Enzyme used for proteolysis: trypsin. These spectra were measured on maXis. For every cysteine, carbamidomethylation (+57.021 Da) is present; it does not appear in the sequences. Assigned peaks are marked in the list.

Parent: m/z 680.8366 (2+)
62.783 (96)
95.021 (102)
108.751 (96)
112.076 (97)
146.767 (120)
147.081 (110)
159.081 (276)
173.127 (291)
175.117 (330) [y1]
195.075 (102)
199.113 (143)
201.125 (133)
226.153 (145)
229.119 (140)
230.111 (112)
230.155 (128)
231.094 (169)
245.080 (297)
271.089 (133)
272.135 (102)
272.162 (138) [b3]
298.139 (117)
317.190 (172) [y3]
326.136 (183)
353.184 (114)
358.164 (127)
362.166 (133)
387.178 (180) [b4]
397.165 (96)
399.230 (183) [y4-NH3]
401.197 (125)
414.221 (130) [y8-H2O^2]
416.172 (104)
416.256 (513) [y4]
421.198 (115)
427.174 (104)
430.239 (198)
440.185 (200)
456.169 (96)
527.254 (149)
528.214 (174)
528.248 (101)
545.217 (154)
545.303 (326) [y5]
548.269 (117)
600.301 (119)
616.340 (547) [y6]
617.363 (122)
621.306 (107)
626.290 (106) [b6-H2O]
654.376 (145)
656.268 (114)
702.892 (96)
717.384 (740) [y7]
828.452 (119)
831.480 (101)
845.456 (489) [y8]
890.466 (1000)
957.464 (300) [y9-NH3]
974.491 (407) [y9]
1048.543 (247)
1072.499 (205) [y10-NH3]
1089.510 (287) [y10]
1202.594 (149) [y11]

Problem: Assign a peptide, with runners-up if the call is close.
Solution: ASLDEQTAEVAAR
Assignment confidence: confident

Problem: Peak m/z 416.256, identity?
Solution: At m/z 416.256: y4, corresponding to the last 4 residues (VAAR), charge 1+.

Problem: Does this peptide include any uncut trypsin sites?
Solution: Missed cleavages: none.